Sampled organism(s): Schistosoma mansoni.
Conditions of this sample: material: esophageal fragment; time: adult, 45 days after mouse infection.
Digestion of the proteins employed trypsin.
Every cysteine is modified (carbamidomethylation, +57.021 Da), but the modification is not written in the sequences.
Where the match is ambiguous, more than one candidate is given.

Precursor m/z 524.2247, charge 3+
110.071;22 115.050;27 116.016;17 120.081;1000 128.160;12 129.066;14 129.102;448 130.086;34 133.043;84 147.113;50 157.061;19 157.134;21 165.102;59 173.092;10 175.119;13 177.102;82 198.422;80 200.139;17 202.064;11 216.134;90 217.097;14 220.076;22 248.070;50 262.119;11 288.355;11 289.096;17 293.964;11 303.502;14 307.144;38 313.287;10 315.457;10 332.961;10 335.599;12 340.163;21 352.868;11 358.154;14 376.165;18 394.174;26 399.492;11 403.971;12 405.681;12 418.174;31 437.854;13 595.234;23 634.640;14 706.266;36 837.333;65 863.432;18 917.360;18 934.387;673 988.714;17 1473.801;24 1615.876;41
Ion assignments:
| m/z | ion |
|---|---|
| 115.050 | b2 |
| 120.081 | Imm-F |
| 129.102 | y1-H2O |
| 130.086 | y1-NH3 |
| 133.043 | Imm-C(cam) |
| 147.113 | y1 |
| 216.134 | internal-SK |
| 220.076 | internal-CS-CO |
| 248.070 | internal-CS |
| 262.119 | b3 |
| 289.096 | internal-QC |
| 307.144 | y2 |
| 340.163 | internal-PNQ |
| 358.154 | internal-CSK-H2O |
| 376.165 | internal-CSK |
| 418.174 | y3-NH3 |
| 595.234 | y4 |
| 706.266 | y5-NH3 |
| 837.333 | y6 |
| 917.360 | y7-NH3 |
| 934.387 | y7 |
Peptide: GGFCSKPNQCQCK (0.99)
Modifications: only the fixed ones
Chemical formula: C62H99N21O21S3
Monoisotopic mass: 1569.6487 Da
Error: +2.3 ppm
Protein: Putative macroglobulin/complement (A0A3Q0KJ08)
Protein's organism: Schistosoma mansoni
Neutral mass: 1569.652 Da
Residues whose order the peaks leave open: C4-K6, N8-Q9, C10-Q11